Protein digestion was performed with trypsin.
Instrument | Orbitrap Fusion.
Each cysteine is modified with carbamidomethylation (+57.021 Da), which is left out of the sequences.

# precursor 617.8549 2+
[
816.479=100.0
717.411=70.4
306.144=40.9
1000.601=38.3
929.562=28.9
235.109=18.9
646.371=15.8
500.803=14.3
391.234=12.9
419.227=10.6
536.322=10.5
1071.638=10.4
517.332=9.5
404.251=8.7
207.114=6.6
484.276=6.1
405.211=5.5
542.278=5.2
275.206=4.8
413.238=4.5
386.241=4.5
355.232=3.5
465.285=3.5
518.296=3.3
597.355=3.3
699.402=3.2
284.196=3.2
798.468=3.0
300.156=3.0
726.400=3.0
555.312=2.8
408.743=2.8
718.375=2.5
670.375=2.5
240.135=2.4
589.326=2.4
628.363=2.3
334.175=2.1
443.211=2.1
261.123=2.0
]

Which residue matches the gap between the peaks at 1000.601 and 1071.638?
The residue matching the gap of 71.037 is alanine (A), residue mass 71.037.

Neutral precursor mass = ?
The neutral mass is 1233.695 Da, from (m/z − 1.00728) × 2.

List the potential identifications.
YAAIIAEVEKK [0.99]

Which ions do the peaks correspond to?
a2 (207.114) | b2 (235.109) | y2 (275.206) | internal AEV (300.156) | b3 (306.144) | y3-H2O (386.241) | a4 (391.234) | y3 (404.251) | y7^2 (408.743) | internal IAEV (413.238) | b4 (419.227) | y8^2 (465.285) | y9^2 (500.803) | y10^2 (536.322) | y7-H2O (798.468) | y7 (816.479) | y8 (929.562) | y9 (1000.601) | y10 (1071.638)